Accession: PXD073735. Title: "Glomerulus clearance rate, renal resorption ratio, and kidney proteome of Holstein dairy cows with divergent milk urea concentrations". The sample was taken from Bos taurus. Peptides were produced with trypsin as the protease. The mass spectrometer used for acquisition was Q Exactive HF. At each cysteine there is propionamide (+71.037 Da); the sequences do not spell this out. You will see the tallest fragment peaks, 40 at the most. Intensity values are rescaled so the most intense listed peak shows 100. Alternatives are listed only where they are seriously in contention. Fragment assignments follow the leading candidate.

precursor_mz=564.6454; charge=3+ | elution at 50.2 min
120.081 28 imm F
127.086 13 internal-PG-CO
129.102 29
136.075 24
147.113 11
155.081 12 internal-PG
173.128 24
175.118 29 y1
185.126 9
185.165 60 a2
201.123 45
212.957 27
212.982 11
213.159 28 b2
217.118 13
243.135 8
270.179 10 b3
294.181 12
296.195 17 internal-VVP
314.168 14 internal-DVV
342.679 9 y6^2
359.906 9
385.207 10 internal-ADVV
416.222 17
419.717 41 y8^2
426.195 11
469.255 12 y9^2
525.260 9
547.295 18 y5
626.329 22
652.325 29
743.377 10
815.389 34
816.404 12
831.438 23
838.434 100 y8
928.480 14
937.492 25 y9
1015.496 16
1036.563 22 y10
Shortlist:
1) VLGTADVVVPGHGAPFR	99%
Modified residues: none; Theoretical neutral mass: 1690.9155 Da; Precursor mass error: -0.7 ppm; Share of listed intensity explained: 52%; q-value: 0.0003; Protein: Metallo-beta-lactamase domain-containing protein 1 (A0AAA9TEJ4); Precursor neutral mass: 1690.914 Da; Order not shown by the fragments: V1-L2, T4-V7, P10-G11, G13-F16